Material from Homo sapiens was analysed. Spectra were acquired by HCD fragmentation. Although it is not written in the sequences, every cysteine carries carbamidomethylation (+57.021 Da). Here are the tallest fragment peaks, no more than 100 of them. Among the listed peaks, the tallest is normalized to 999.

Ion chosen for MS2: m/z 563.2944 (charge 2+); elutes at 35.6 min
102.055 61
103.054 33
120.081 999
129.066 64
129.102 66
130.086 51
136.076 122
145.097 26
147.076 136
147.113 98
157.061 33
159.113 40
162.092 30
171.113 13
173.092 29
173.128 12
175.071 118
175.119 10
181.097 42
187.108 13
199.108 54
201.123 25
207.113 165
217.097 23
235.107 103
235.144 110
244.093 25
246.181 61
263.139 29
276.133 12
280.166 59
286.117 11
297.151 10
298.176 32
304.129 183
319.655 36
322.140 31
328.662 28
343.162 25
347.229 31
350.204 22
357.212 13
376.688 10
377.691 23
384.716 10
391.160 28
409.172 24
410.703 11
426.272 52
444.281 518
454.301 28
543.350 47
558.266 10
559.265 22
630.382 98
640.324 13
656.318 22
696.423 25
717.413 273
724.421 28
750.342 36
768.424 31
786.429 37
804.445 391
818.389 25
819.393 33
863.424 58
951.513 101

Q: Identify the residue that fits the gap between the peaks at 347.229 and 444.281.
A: They sit 97.052 apart, and that matches proline (P) (residue mass 97.053).

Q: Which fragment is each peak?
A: 120.081 imm(F), 129.102 y1-H2O, 130.086 y1-NH3, 147.076 a2, 147.113 y1, 157.061 b2-H2O, 159.113 internal SV-CO, 171.113 internal PT-CO, 173.128 internal TV-CO, 175.071 b2, 181.097 internal PT-H2O, 187.108 internal SV, 199.108 internal PT, 201.123 internal TV, 207.113 internal SF-CO, 217.097 internal SF-H2O, 235.107 internal SF, 246.181 y2, 280.166 internal VPT-H2O, 298.176 internal VPT, 304.129 b3-H2O, 322.140 b3, 347.229 y3, 350.204 y7-H2O(2+), 391.160 b4-H2O, 409.172 b4, 426.272 y4-H2O, 444.281 y4, 543.350 y5, 630.382 y6, 717.413 y7, 786.429 y8-H2O, 804.445 y8, 951.513 y9

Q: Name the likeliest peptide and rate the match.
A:
  SSFSSSVPTVK: 99%

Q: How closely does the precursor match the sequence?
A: Using the theoretical m/z of 563.2930, one obtains an error of +2.6 ppm.

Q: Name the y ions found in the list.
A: y1, y2, y3, y4, y5, y6, y7, y8 and y9.

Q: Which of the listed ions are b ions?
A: b2, b3 and b4.